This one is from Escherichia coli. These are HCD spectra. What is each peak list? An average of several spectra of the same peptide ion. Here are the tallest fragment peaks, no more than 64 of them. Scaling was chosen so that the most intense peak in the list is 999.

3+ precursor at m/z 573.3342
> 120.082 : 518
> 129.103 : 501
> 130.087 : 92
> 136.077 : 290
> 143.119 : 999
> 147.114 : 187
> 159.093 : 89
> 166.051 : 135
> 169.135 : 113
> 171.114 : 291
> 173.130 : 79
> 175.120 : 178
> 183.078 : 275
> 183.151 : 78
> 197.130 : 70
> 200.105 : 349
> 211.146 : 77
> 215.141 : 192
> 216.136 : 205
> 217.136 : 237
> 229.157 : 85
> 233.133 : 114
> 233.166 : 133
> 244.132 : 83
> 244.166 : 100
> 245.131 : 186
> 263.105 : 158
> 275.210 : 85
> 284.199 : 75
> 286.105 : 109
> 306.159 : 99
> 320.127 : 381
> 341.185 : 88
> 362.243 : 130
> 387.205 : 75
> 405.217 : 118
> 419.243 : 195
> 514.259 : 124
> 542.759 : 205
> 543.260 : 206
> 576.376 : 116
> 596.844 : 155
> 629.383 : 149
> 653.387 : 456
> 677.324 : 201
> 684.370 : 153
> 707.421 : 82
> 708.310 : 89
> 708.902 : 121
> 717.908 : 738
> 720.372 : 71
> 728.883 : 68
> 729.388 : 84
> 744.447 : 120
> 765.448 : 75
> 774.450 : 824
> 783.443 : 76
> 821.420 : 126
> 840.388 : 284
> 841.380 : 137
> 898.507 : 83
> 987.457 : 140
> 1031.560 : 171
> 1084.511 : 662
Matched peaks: 147.114 (y1), 275.210 (y2), 362.243 (y3), 576.376 (y5), 707.421 (y6), 596.844 (y10 2+), 653.387 (y11 2+), 717.908 (y12 2+), 774.450 (y13 2+), 171.114 (b2), 284.199 (b3), 898.507 (b8), 129.103 (y1-H2O), 130.087 (y1-NH3), 708.902 (y12-H2O 2+), 765.448 (y13-H2O 2+), 143.119 (a2)
What it could be:
* GIIELSRELMTISKK, 0.99
Monoisotopic mass: 1716.9808 Da | Taxon: Escherichia coli